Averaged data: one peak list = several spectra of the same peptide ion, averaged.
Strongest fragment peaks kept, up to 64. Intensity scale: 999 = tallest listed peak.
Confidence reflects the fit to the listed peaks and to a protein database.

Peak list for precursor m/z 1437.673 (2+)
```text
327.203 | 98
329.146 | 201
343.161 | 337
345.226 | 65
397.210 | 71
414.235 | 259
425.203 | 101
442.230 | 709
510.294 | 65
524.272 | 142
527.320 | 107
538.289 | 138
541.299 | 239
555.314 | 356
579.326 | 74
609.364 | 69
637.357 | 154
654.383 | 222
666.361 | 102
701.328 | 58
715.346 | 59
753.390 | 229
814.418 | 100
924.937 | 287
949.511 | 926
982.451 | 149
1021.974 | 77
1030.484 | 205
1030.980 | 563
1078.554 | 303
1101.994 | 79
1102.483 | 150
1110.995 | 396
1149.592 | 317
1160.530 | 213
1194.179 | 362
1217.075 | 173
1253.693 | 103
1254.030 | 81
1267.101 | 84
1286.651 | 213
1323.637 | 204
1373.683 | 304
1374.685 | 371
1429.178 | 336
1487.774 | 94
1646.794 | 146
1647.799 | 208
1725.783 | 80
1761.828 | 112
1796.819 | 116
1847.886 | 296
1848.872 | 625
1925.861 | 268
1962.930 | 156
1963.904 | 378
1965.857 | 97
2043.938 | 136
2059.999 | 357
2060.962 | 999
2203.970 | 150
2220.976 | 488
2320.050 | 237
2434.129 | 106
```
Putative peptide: IDNVLVC(cam)PN(deam)SN(deam)C(cam)ISHAEPVSSSFAVR
Match confidence: 0.99
Molecular formula: C121H192N34O43S2
Backbone bonds with an ion: 19 of 25
Protein match: Aspartate carbamoyltransferase regulatory chain (pyrI, P0A7F3)
Organism: Escherichia coli
Order not fixed by the main ion series: I1-D2, C12-I13, P18-V19, S22-F23, A24-R26
Explained peaks: 327.20 -> int. NVL, 329.15 -> int. DNV, 343.16 -> b3, 345.23 -> y3, 397.21 -> int. AEPV, 414.24 -> a4, 425.20 -> b4-NH3, 442.23 -> b4, 527.32 -> a5, 538.29 -> b5-NH3, 555.31 -> b5, 579.33 -> y5, 637.36 -> b6-NH3, 654.38 -> b6, 666.36 -> y6, 753.39 -> y7, 814.42 -> b7, 924.94 -> y17^2, 949.51 -> y9, 982.45 -> y18^2, 1021.97 -> y19-H2O^2, 1030.98 -> y19^2, 1078.55 -> y10, 1101.99 -> y20-H2O^2, 1102.48 -> y20-NH3^2, 1111.00 -> y20^2, 1149.59 -> y11, 1160.53 -> y21^2, 1217.08 -> y22^2, 1286.65 -> y12, 1323.64 -> y24^2, 1373.68 -> y13, 1374.69 -> y13 M+1, 1429.18 -> p-NH3^2, 1646.79 -> y15, 1647.80 -> y15 M+1, 1725.78 -> b15, 1761.83 -> y16, 1796.82 -> b16, 1848.87 -> y17, 1925.86 -> b17, 1963.90 -> y18, 2043.94 -> y19-NH3, 2060.96 -> y19, 2203.97 -> y20-NH3, 2220.98 -> y20, 2320.05 -> y21

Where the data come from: Material from Escherichia coli was analysed. Spectra were acquired by HCD fragmentation.